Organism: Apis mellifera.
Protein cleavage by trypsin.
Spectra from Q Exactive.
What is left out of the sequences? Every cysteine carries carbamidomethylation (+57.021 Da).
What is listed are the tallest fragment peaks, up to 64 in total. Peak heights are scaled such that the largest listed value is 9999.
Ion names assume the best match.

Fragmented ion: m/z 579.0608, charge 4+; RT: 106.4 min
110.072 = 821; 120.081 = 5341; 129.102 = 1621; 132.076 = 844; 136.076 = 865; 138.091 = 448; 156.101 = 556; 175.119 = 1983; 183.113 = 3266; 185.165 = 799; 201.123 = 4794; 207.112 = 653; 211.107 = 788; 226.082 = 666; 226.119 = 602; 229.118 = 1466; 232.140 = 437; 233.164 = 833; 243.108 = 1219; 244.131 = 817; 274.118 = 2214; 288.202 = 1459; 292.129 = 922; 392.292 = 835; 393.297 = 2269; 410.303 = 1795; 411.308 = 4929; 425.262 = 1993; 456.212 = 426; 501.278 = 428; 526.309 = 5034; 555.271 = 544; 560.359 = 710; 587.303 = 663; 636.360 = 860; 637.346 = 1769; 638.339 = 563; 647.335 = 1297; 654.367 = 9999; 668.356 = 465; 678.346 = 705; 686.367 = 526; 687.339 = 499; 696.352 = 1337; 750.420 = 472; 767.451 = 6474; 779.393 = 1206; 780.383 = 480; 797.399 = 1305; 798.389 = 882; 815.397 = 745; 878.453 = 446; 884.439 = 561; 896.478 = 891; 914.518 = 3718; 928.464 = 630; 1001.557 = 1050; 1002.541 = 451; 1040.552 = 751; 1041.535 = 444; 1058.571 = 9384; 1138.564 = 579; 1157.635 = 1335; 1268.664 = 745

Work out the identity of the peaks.
175.12 is y(1); 288.20 is y(2); 425.26 is y(3); 526.31 is y(4); 654.37 is y(5); 767.45 is y(6); 914.52 is y(7); 1001.56 is y(8); 501.28 is y(8)²⁺; 1058.57 is y(9); 1157.64 is y(10); 229.12 is b(2); 636.36 is y(5)-H2O; 637.35 is y(5)-NH3; 750.42 is y(6)-NH3; 1268.66 is y(11)-NH3; 211.11 is b(2)-H2O; 696.35 is b(6)-H2O; 797.40 is b(7)-H2O; 798.39 is b(7)-NH3; 896.48 is b(8)-H2O; 1138.56 is b(10)-H2O; 201.12 is a(2); 243.11 is internal NQ; 244.13 is internal DK; 274.12 is internal GSF-H2O; 292.13 is internal GSF; 110.07 is immonium H; 120.08 is immonium F

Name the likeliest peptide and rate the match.
EVLDKETVNQVGSFIQTHLR
Probability: 0.99
Close rivals: nothing close

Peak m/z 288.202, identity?
The peak at m/z 288.202 is assigned to y(2), which represents the last 2 residues (LR), charge 1+.

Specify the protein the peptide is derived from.
Apolipophorins (LOC408961, A0A7M7SQ18), residues 555 to 574.

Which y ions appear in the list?
y1, y2, y3, y4, y5, y6, y7, y8, y9 and y10.